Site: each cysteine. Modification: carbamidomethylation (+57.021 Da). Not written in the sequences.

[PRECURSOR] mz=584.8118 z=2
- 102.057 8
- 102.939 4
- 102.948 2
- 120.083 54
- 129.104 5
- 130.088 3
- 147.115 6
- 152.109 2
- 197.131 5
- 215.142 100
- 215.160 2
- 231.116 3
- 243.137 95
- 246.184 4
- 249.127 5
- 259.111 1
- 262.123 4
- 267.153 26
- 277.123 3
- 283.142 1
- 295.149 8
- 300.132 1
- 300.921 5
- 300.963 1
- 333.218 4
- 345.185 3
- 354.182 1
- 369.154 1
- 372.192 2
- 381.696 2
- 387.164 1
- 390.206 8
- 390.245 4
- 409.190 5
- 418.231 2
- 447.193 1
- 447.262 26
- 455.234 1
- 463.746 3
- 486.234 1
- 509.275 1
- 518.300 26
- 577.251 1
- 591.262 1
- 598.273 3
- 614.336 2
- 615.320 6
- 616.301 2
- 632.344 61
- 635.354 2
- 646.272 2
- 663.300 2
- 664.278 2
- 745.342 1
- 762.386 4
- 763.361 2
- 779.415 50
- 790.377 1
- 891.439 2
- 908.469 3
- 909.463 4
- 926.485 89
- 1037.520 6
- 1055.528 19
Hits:
* LEFFNAGGSVK (99%)
PTMs: none | Monoisotopic mass: 1167.5924 Da | Explained intensity: 91% | Bond coverage: 9 of 10 | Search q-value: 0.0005 | From protein: Cysteine synthase (cysK, A0AAW9JW30) | Protein positions: 35-45 | Protein's organism: Carnobacterium maltaromaticum | Observed mass: 1167.609 Da
What each peak is:
- 102.057 8 = Imm-E
- 102.939 4 = none
- 102.948 2 = none
- 120.083 54 = Imm-F
- 129.104 5 = y1-H2O
- 130.088 3 = y1-NH3
- 147.115 6 = y1
- 152.109 2 = none
- 197.131 5 = none
- 215.142 100 = a2
- 215.160 2 = none
- 231.116 3 = none
- 243.137 95 = b2
- 246.184 4 = y2
- 249.127 5 = internal EF-CO
- 259.111 1 = internal EF-H2O
- 262.123 4 = internal FN
- 267.153 26 = internal FF-CO
- 277.123 3 = internal EF
- 283.142 1 = none
- 295.149 8 = internal FF
- 300.132 1 = internal NAGG
- 300.921 5 = none
- 300.963 1 = none
- 333.218 4 = y3
- 345.185 3 = none
- 354.182 1 = none
- 369.154 1 = none
- 372.192 2 = none
- 381.696 2 = y8-NH3++
- 387.164 1 = none
- 390.206 8 = b3
- 390.245 4 = none
- 409.190 5 = internal FFN
- 418.231 2 = none
- 447.193 1 = none
- 447.262 26 = y5
- 455.234 1 = y9-NH3++
- 463.746 3 = y9++
- 486.234 1 = none
- 509.275 1 = none
- 518.300 26 = y6
- 577.251 1 = none
- 591.262 1 = none
- 598.273 3 = none
- 614.336 2 = y7-H2O
- 615.320 6 = y7-NH3
- 616.301 2 = none
- 632.344 61 = y7
- 635.354 2 = none
- 646.272 2 = none
- 663.300 2 = none
- 664.278 2 = none
- 745.342 1 = none
- 762.386 4 = y8-NH3
- 763.361 2 = none
- 779.415 50 = y8
- 790.377 1 = none
- 891.439 2 = none
- 908.469 3 = y9-H2O
- 909.463 4 = y9-NH3
- 926.485 89 = y9
- 1037.520 6 = y10-H2O
- 1055.528 19 = y10

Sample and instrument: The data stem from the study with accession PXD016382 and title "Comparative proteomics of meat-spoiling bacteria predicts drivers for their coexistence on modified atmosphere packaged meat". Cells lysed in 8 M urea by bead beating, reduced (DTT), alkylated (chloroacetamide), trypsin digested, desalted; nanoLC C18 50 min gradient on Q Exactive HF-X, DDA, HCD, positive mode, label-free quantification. Sample conditions: material: bacterial cells; medium: meat simulation medium; time: exponential growth phase. The protease here was trypsin. Instrument = Q Exactive HF-X; fragmentation = HCD.